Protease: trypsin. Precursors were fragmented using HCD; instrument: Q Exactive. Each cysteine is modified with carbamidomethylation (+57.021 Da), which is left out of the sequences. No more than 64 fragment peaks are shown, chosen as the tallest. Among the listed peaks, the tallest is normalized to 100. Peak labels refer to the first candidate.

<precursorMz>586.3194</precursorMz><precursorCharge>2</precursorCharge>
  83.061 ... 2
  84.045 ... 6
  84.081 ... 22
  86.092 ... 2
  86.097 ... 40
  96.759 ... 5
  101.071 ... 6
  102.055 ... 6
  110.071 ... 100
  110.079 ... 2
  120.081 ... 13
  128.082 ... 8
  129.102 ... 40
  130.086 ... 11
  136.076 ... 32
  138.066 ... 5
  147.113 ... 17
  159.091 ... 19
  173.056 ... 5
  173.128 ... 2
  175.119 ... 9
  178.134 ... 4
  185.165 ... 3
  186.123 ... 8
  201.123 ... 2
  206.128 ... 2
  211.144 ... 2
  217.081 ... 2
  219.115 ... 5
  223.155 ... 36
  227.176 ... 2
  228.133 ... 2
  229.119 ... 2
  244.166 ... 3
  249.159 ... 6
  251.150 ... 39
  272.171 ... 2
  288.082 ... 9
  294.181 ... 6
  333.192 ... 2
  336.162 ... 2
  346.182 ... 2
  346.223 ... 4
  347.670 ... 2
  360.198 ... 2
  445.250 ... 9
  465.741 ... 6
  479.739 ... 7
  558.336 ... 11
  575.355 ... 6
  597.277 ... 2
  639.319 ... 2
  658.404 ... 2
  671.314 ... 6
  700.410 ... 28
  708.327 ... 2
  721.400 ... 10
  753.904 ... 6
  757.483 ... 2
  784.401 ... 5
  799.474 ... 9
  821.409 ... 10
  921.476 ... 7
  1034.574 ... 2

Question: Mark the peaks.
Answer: imm H = 110.071 | imm L/I = 86.097 | y1-H2O = 129.102 | b2 = 251.150 | a2 = 223.155 | imm K-NH3 = 84.081 | y1 = 147.113 | imm F = 120.081 | y1-NH3 = 130.086 | y8 = 921.476 | y5 = 575.355 | imm Q-NH3 = 84.045 | imm Q = 101.071 | y2 = 294.181 | internal PL = 211.144 | b6 2+ = 347.670 | b5 = 597.277 | y9 = 1034.574

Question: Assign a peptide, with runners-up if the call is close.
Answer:
- HLMSQPLAFK (confidence 0.99)

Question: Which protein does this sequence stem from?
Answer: Hcy-binding domain-containing protein (TRIADDRAFT_63716, B3RR62, Trichoplax adhaerens), residues 283 to 292.